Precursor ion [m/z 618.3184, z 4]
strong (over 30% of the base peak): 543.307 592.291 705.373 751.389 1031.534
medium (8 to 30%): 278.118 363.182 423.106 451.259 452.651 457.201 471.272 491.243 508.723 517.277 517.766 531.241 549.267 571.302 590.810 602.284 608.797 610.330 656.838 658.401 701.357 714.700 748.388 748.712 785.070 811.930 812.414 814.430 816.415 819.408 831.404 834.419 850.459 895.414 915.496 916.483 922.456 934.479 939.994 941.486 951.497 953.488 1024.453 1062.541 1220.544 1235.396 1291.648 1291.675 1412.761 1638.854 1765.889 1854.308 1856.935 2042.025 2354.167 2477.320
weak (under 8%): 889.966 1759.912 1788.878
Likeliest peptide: VETVYTHVLHPYPTQITQSEK
Probability: 99%
Alternative assignments: none
Modifications: none
Explained intensity: 42%
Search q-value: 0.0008
Taxon: Mus musculus
Neutral mass: 2469.244 Da
Peaks accounted for: 363.182 -> y_3+, 491.243 -> y_4+, 592.291 -> b_5+, 705.373 -> y_6+, 811.930 -> y_14-H2O++, 812.414 -> y_14-NH3++, 816.415 -> y_7-NH3+, 819.408 -> b_14++, 916.483 -> y_8-H2O+, 934.479 -> y_8+, 939.994 -> b_16++, 1031.534 -> y_9+, 1062.541 -> y_18-NH3++, 1291.648 -> y_11+, 1759.912 -> y_15-H2O+, 1765.889 -> b_15+, 2042.025 -> y_17+, 2354.167 -> y_20-NH3+

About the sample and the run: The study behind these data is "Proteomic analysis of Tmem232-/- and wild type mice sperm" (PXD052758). Organism(s): Mus musculus. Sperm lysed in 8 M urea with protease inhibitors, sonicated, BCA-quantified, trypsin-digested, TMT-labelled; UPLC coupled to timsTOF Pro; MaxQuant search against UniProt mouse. Conditions of this sample: material: sperm from caudal epididymis; time: 8 weeks old; multiplexed genotypes: Tmem232 knockout and wild type. The sample was digested using trypsin. Acquisition instrument: timsTOF Pro. Processing: isotope clusters collapsed and converted to charge 1; other peaks left as measured.